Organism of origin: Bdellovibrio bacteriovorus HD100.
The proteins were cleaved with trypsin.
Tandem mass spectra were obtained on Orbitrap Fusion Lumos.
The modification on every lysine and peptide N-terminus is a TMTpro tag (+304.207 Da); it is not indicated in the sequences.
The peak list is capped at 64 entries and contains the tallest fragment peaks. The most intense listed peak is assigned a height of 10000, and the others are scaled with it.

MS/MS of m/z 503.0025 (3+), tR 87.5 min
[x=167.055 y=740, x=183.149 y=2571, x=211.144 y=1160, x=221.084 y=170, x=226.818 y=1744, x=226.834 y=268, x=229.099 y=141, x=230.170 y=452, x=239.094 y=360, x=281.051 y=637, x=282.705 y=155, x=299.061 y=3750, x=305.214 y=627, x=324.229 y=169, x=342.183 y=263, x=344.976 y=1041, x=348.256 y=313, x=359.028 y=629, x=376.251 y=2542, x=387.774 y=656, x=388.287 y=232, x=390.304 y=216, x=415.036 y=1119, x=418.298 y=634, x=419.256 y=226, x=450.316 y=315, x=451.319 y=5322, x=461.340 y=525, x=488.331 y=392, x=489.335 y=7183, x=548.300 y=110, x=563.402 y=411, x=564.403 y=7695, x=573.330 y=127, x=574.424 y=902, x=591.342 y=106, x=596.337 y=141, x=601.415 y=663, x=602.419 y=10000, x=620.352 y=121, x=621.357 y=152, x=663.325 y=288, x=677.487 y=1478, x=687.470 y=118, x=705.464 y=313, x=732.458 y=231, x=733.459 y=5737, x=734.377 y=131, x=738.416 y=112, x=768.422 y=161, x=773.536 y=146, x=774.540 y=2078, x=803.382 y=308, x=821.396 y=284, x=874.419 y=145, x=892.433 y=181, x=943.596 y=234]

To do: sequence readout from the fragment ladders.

With a charge of 3+, the precursor at m/z 503.0025 amounts to 1505.986 Da as a neutral molecule.

The y-ion series, read from the C-terminus, with a start of 19.018 (water plus a proton):
y1 451.319: +432.301 = K(+304.21)
y2 564.403: +113.084 = L/I
y3 677.487: +113.084 = L/I
y4 774.540: +97.053 = P
From the last y ion to the whole peptide (MH+): 732.45 = a gap that this step does not resolve

b ladder, read from the N-terminal end, beginning with a proton (1.007):
b1 376.251: +375.244 = A with the terminal +304.21
b2 489.335: +113.084 = L/I
b3 602.419: +113.084 = L/I
b4 733.459: +131.040 = M
b6 943.596: +210.137 = a gap that could be L/I + P
(MH+ - H2O) less the final b ion: 545.39 = a gap that could be K(+304.21) + L/I

The spectrum matches ALIMPILK, whose calculated mass is 1505.986 Da. Note that the steps do not separate L from I.

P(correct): 99%
Marked peaks: 602.419 (b3) | 564.403 (y2) | 489.335 (b2) | 733.459 (b4) | 451.319 (y1) | 183.149 (int. PI-CO) | 376.251 (b1) | 774.540 (y4) | 677.487 (y3) | 211.144 (int. PI) | 574.424 (a3) | 387.774 (y4^2) | 305.214 (cleaved tag) | 461.340 (a2) | 348.256 (a1) | 705.464 (a4) | 342.183 (int. IMP) | 943.596 (b6) | 324.229 (int. PIL) | 282.705 (y2^2) | 229.099 (int. MP)